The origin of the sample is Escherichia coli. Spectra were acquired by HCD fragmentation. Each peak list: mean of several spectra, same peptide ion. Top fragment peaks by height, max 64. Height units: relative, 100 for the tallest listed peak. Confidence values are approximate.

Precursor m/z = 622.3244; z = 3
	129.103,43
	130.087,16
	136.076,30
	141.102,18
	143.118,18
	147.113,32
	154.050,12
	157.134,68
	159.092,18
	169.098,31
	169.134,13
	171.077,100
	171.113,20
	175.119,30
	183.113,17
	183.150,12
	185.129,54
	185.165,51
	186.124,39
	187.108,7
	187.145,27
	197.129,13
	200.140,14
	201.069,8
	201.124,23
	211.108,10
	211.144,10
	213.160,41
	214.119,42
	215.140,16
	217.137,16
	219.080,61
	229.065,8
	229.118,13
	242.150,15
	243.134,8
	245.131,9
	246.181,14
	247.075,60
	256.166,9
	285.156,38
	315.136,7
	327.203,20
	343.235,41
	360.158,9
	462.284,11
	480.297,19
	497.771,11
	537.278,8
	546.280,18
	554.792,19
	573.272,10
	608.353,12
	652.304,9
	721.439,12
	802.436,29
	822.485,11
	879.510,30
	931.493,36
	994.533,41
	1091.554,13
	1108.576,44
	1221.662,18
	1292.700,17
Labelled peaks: 147.113 (y1); 246.181 (y2); 343.235 (y3); 480.297 (y4); 608.353 (y5); 721.439 (y6); 822.485 (y7); 879.510 (y8); 994.533 (y9); 497.771 (y9^2); 1108.576 (y10); 554.792 (y10^2); 1221.662 (y11); 1292.700 (y12); 247.075 (b2); 360.158 (b3); 573.272 (b5); 129.103 (y1-H2O); 130.087 (y1-NH3); 462.284 (y4-H2O); 1091.554 (y10-NH3); 546.280 (y10-NH3^2); 229.065 (b2-H2O); 219.080 (a2); 285.156 (int. NVA); 327.203 (int. INV)
Leading candidate: N[+0.9840]MINVALNN[+0.9840]GTLQHPVK (0.98)
Mods: deamidation on N1 and deamidation on N9
Calculated mass: 1863.9513 Da
Cleavages seen: 14 of 16
Protein's organism: Escherichia coli